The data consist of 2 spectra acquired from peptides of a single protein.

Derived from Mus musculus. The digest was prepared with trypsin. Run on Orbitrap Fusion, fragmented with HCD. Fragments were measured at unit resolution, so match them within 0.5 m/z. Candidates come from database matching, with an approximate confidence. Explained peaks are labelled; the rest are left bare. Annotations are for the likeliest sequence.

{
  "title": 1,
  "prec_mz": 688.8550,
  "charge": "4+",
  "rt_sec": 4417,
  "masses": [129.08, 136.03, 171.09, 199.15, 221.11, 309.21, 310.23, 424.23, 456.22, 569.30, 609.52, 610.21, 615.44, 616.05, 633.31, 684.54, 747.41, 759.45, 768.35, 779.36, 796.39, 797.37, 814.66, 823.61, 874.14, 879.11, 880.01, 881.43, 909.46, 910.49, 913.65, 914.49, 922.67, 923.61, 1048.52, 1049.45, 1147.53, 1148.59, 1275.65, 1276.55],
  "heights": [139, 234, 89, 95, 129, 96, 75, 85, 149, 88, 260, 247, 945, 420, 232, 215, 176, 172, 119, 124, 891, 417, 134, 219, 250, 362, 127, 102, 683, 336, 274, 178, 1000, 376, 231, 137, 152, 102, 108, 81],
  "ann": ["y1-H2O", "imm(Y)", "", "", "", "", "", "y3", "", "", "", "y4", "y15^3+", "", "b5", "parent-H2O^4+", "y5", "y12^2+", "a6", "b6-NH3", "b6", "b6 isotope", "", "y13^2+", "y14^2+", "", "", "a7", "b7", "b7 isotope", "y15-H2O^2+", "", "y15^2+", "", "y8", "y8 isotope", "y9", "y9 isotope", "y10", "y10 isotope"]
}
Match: KFVEEYIPTQEIQVTSIHWNYK
Reliability: 0.99

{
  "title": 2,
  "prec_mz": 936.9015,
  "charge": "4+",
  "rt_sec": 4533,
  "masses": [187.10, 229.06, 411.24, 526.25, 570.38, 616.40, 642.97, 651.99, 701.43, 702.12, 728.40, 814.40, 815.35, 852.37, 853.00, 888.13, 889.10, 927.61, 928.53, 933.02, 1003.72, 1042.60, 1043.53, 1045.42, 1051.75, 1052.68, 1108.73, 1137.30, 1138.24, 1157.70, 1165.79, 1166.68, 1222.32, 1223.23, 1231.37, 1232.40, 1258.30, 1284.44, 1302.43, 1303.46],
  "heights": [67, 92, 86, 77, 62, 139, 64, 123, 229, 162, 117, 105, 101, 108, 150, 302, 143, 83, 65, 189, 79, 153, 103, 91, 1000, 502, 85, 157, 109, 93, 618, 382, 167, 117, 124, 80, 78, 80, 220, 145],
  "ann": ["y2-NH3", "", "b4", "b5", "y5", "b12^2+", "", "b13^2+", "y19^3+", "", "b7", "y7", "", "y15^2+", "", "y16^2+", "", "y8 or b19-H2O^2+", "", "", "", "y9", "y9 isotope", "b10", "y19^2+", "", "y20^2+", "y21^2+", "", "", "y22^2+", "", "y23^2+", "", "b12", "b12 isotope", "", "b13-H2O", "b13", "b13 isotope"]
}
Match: GPQQDSDSDDGEALGGNPMVAGFQDDVDIEDQTHGK
Reliability: 0.98

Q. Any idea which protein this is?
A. Rab-like protein 6 (Rabl6, Q5U3K5).

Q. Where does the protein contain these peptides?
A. KFVEEYIPTQEIQVTSIHWNYK (67-88), GPQQDSDSDDGEALGGNPMVAGFQDDVDIEDQTHGK (431-466).

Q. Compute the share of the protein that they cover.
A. 58/725 residues (8%).